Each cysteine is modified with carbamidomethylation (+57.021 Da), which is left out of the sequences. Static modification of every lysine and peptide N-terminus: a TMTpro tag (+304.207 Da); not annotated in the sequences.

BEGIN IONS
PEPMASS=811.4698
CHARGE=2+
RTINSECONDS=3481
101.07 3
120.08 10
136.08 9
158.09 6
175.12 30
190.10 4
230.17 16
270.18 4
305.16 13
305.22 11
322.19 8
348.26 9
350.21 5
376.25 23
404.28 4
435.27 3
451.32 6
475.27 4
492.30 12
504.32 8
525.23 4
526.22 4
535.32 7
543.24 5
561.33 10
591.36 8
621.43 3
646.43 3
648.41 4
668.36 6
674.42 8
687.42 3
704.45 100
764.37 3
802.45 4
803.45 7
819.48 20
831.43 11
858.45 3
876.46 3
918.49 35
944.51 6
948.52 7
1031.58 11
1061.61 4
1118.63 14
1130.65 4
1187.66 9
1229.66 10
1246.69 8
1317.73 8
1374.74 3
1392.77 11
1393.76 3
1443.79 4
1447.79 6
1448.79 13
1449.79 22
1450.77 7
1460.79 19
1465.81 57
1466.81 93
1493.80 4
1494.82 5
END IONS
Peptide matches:
1) AQGLEDLVGIFR	0.99
Modified residues: only the fixed ones
Theoretical neutral mass: 1620.9160 Da
Mass error: +5.6 ppm
Matched intensity: 52%
Backbone bonds with an ion: 11 of 11
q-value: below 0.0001
Source protein: WD repeat, SAM and U-box domain-containing protein 1 (Wdsub1, Q9D0I6)
Neutral mass: 1620.925 Da
Matched peaks:
- imm Q, 101.07
- imm F, 120.08
- y1-NH3, 158.09
- y1, 175.12
- int. LVG, 270.18
- y2-NH3, 305.16
- tag ion, 305.22
- y2, 322.19
- a1, 348.26
- b1, 376.25
- y3, 435.27
- y4-NH3, 475.27
- y4, 492.30
- b2, 504.32
- b3, 561.33
- y5, 591.36
- a4, 646.43
- b4, 674.42
- y6-NH3, 687.42
- y6, 704.45
- p-H2O++, 802.45
- y7, 819.48
- b6, 918.49
- y8, 948.52
- b7, 1031.58
- y9, 1061.61
- y10, 1118.63
- b8, 1130.65
- b9, 1187.66
- y11-NH3, 1229.66
- y11, 1246.69

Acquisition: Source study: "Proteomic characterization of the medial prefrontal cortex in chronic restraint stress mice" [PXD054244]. Organism: Mus musculus. Sample conditions: material: medial prefrontal cortex. Protease: trypsin. Instrument for these spectra: Orbitrap Fusion Lumos.